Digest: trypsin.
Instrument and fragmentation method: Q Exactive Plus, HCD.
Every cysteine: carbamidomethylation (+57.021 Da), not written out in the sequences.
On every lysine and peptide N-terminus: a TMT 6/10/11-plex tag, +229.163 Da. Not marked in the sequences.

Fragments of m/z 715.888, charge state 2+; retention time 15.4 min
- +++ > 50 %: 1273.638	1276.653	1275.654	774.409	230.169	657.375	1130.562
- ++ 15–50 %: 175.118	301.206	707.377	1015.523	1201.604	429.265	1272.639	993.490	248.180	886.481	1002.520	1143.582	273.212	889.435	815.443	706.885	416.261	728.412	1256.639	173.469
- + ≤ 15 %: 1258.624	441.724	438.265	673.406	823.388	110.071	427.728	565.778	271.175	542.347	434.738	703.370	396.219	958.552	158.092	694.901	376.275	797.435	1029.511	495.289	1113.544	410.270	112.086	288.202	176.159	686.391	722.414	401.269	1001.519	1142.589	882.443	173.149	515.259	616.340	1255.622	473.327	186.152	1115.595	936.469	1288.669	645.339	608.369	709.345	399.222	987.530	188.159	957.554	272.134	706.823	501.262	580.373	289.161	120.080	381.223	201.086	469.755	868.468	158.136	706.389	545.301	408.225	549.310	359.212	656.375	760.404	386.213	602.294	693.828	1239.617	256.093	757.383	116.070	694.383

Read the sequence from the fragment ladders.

The neutral mass calculated from the precursor m/z 715.888 and charge 2+ is 1429.761 Da.

The y ladder begins at 19.018 (water plus a proton) and is read from the C-terminus:
y1 175.118: +156.100 = R
y2 288.202: +113.084 = L/I
y3 416.261: +128.059 = Q
y4 545.301: +129.040 = E
y5 616.340: +71.039 = A
y6 703.370: +87.030 = S
y7 774.409: +71.039 = A
y8 889.435: +115.026 = D
y9 1002.520: +113.085 = L/I
From the last y ion to the whole peptide (MH+): 428.25 = possibly A + Q, after taking off the terminal +229.16

b ions: N-terminus first, starting mass one proton (1.007):
b1 301.206: +300.199 = A with the terminal +229.16
b2 429.265: +128.059 = Q
b3 542.347: +113.082 = L/I
b4 657.375: +115.028 = D
b5 728.412: +71.037 = A
b6 815.443: +87.031 = S
b7 886.481: +71.038 = A
b8 1015.523: +129.042 = E
b9 1143.582: +128.059 = Q
Between the last b ion and the whole peptide (MH+ - H2O): 269.18 = possibly L/I + R

Result: AQLDASAEQIR, 1429.773 Da (calculated). The mass differences alone cannot distinguish L from I.

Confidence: fairly confident, 90%
Explained peaks: Imm-R-NH3 at 112.086; y1-NH3 at 158.092; y1 at 175.118; internal-AE at 201.086; cleaved tag at 230.169; y2-NH3 at 271.175; a1 at 273.212; y2 at 288.202; b1 at 301.206; a2 at 401.269; y3 at 416.261; b2 at 429.265; b3 at 542.347; y4 at 545.301; y5 at 616.340; b4 at 657.375; y6 at 703.370; p-H2O++ at 706.885; p-NH3++ at 707.377; b5 at 728.412; y7-NH3 at 757.383; y7 at 774.409; b6-H2O at 797.435; b6 at 815.443; b7-H2O at 868.468; b7 at 886.481; y8 at 889.435; a8 at 987.530; y9 at 1002.520; b8 at 1015.523; y10-NH3 at 1113.544; b9 at 1143.582
Likely co-fragmented peptide: AHGINCFINR/2 at m/z 715.88, with y2 at 289.161; b2 at 438.265; b3 at 495.289; y4 at 549.310; b4 at 608.369; y5 at 709.345; b5 at 722.414; y6 at 823.388; b6 at 882.443; y7 at 936.469; y8 at 993.490; b7 at 1029.511; b8 at 1142.589; b9 at 1256.639